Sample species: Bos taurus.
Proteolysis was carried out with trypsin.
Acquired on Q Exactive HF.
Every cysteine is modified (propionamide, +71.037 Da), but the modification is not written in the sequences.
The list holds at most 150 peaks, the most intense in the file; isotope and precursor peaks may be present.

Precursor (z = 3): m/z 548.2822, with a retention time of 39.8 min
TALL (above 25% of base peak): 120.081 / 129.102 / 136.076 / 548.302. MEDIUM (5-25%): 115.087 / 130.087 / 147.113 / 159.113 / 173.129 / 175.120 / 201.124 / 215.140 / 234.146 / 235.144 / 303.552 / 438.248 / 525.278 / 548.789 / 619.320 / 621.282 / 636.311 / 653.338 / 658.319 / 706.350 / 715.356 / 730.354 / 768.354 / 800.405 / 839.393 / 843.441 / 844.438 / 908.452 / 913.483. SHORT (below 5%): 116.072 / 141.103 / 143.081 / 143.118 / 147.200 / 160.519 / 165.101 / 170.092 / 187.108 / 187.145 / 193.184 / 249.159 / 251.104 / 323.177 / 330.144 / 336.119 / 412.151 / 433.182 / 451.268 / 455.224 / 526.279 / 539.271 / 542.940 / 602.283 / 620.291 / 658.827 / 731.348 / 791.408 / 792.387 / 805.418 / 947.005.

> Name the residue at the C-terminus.
Residue: lysine (K).

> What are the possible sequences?
1. KPDNFQLFQSPHGK, very strong, 99%

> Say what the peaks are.
imm(F) (120.081), y1-H2O (129.102), y1 (147.113), y7 (800.405), y6-NH3 (636.311), b6 (730.354), y5 (525.278), y1-NH3 (130.087), y6 (653.338), y4 (438.248), b7 (843.441), b7 iso1 (844.438), y8 (913.483), b4 (455.224), y2-NH3 (187.108), y5 iso1 (526.279), b3-H2O (323.177)

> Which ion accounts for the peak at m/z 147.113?
What appears at m/z 147.113 is y1, namely the last residue (K), charge 1+.

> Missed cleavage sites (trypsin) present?
No.